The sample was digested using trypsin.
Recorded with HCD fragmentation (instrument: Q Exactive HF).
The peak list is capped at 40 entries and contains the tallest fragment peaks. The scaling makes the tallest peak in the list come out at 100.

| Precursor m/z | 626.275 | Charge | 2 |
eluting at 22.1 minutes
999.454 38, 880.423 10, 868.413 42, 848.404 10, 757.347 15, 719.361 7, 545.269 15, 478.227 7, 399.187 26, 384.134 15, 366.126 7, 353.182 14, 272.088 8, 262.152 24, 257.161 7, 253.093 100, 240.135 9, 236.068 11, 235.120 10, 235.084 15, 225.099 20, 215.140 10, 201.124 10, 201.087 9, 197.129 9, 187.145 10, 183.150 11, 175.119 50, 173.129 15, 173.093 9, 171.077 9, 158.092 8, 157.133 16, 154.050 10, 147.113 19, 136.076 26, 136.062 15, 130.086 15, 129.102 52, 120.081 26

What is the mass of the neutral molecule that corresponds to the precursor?
Result 1250.535 Da; calc: (m/z − 1.00728) × 2.

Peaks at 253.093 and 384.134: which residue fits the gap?
A residue mass of 131.040, that of methionine (M), matches the observed gap of 131.041.

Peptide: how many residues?
Its length is 11 residues.

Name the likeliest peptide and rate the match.
DHMGSFVSESR
Probability correct: 0.99

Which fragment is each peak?
120.081 immonium F, 158.092 y1-17, 175.119 y1, 225.099 a2, 235.084 b2-18, 253.093 b2, 262.152 y2, 366.126 b3-18, 384.134 b3, 478.227 y4, 868.413 y8, 999.454 y9

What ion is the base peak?
The signal at m/z 253.093 is annotated b2: the first 2 residues (DH), charge 1+.